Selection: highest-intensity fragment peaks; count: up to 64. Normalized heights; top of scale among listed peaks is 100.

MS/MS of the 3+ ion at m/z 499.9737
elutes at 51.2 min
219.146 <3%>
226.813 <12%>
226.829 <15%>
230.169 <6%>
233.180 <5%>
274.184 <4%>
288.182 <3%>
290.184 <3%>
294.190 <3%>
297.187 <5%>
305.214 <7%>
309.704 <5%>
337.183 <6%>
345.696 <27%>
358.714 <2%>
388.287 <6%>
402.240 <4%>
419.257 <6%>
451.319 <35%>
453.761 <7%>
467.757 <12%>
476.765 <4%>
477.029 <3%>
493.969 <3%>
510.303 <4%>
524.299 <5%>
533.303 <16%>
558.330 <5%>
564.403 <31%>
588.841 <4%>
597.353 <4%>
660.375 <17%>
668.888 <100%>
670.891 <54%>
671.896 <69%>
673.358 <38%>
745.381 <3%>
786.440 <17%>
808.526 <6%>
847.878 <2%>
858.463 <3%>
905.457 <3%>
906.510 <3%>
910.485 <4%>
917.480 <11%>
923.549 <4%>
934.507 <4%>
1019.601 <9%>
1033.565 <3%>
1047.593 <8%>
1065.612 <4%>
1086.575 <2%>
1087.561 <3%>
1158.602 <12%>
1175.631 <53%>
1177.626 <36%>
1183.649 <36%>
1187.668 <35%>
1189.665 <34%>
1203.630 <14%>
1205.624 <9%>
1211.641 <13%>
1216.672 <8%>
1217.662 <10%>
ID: [TMTpro]-NRDIMLK[TMTpro] [0.99]
Mods: a TMTpro tag on the N-terminus and a TMTpro tag on K7; Elemental formula: C53[13C]14H118N14[15N]4O17S; Calculated monoisotopic mass: 1496.8994 Da; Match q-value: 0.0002; Stretches of unproven order: none
Peak labels:
219.146 <3%> = unassigned
226.813 <12%> = unassigned
226.829 <15%> = unassigned
230.169 <6%> = unassigned
233.180 <5%> = unassigned
274.184 <4%> = unassigned
288.182 <3%> = b2²⁺
290.184 <3%> = unassigned
294.190 <3%> = unassigned
297.187 <5%> = unassigned
305.214 <7%> = tag ion
309.704 <5%> = unassigned
337.183 <6%> = b3-NH3²⁺
345.696 <27%> = b3²⁺
358.714 <2%> = unassigned
388.287 <6%> = unassigned
402.240 <4%> = b4²⁺
419.257 <6%> = b1
451.319 <35%> = y1
453.761 <7%> = unassigned
467.757 <12%> = b5²⁺
476.765 <4%> = unassigned
477.029 <3%> = unassigned
493.969 <3%> = precursor-H2O³⁺
510.303 <4%> = unassigned
524.299 <5%> = b6²⁺
533.303 <16%> = unassigned
558.330 <5%> = b2-NH3
564.403 <31%> = y2
588.841 <4%> = unassigned
597.353 <4%> = unassigned
660.375 <17%> = unassigned
668.888 <100%> = unassigned
670.891 <54%> = unassigned
671.896 <69%> = unassigned
673.358 <38%> = b3-NH3
745.381 <3%> = unassigned
786.440 <17%> = b4-NH3
808.526 <6%> = y4
847.878 <2%> = unassigned
858.463 <3%> = unassigned
905.457 <3%> = unassigned
906.510 <3%> = a5
910.485 <4%> = unassigned
917.480 <11%> = b5-NH3
923.549 <4%> = y5
934.507 <4%> = b5
1019.601 <9%> = a6
1033.565 <3%> = unassigned
1047.593 <8%> = b6
1065.612 <4%> = unassigned
1086.575 <2%> = unassigned
1087.561 <3%> = unassigned
1158.602 <12%> = unassigned
1175.631 <53%> = unassigned
1177.626 <36%> = unassigned
1183.649 <36%> = unassigned
1187.668 <35%> = unassigned
1189.665 <34%> = unassigned
1203.630 <14%> = unassigned
1205.624 <9%> = unassigned
1211.641 <13%> = unassigned
1216.672 <8%> = unassigned
1217.662 <10%> = unassigned

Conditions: The protease used was trypsin. The instrument used was Orbitrap Fusion Lumos.